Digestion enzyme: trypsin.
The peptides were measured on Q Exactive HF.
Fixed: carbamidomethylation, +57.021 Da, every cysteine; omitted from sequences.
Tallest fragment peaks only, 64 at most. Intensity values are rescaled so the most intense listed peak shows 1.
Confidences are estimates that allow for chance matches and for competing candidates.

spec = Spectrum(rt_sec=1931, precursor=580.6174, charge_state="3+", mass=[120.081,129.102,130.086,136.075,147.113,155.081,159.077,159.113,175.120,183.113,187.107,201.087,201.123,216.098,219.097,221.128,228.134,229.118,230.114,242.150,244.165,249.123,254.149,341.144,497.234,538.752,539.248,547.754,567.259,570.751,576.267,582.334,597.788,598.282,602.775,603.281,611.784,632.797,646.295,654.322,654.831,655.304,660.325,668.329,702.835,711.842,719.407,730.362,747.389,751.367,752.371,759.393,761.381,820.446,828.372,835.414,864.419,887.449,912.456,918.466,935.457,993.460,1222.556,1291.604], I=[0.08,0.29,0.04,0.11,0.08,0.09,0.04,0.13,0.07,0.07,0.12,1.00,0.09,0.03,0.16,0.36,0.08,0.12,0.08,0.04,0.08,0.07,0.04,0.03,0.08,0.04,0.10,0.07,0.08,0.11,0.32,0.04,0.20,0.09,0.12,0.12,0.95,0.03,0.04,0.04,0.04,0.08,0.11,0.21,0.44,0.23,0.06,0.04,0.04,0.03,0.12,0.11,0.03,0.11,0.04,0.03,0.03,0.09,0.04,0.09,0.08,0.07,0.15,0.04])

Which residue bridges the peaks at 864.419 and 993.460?
It works out to 129.041, which fits glutamate (E) (residue mass 129.043).

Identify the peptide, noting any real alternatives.
KVHNGPCAETGAISVEA, probability 99%

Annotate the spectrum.
int(GP) 155.081, int(TG) 159.077, int(SV-CO) 159.113, int(IS-H2O) 183.113, int(SV) 187.107, y2-H2O 201.087, int(IS) 201.123, y2 219.097, int(VE) 229.118, int(TGA) 230.114, int(GAI) 242.150, b9²⁺ 497.234, b10-H2O²⁺ 538.752, b10-NH3²⁺ 539.248, b10²⁺ 547.754, b11-H2O²⁺ 567.259, b11²⁺ 576.267, b12-H2O²⁺ 602.775, b12-NH3²⁺ 603.281, b12²⁺ 611.784, b13²⁺ 668.329, b14-H2O²⁺ 702.835, b14²⁺ 711.842, y8 747.389, b15-H2O²⁺ 752.371, b15²⁺ 761.381, b8 864.419, b9 993.460, b12 1222.556